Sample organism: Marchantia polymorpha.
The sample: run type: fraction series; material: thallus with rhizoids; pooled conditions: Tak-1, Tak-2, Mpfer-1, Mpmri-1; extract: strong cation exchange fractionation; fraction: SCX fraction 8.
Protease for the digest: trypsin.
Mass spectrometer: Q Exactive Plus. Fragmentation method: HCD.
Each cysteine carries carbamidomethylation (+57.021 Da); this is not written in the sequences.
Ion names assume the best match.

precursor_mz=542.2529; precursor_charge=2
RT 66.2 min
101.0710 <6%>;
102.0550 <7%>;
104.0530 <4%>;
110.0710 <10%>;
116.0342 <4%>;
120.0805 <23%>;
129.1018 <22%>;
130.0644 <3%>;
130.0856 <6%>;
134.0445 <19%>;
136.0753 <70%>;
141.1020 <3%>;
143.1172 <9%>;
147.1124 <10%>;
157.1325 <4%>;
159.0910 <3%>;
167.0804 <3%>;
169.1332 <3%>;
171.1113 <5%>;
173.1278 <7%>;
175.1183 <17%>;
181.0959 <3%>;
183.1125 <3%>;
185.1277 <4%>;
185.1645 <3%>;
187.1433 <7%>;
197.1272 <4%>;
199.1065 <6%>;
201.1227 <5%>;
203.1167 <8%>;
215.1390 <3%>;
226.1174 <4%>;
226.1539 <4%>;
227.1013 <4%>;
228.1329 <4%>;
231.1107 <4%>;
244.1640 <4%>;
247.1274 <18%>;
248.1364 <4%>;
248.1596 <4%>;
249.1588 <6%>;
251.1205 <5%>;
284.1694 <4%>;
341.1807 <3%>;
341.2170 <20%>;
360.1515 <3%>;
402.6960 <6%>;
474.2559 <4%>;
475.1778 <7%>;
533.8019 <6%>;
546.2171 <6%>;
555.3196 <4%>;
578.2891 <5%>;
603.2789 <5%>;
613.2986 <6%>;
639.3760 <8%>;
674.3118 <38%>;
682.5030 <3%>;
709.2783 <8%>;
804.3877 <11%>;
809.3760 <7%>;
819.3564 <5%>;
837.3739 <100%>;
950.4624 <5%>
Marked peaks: y1 = 134.0445; y2 = 247.1274; b2 = 226.1539; b3 = 341.1807; b5 = 603.2789; b6 = 674.3118; b7 = 837.3739; b8 = 950.4624; y1-H2O = 116.0342; b7-H2O = 819.3564; a7 = 809.3760; int PDF = 360.1515; int PDFD = 475.1778; int PDFDA = 546.2171; int PDFDAY = 709.2783; Imm-F = 120.0805; Imm-Y = 136.0753
Possible peptides:
- KPDFDAYID (confidence 0.99)
Modified residues: none; Elemental formula: C50H70N10O17; Monoisotopic mass: 1082.4920 Da; Error: -0.7 ppm; Matched intensity: 53%; Backbone bonds with an ion: 6 of 8; Protein match: Phosphoribulokinase (AXG93_4225s1160, A0A176WTE0); Species: Marchantia polymorpha; Neutral mass: 1082.491 Da; Specificity: one end was not made by the enzyme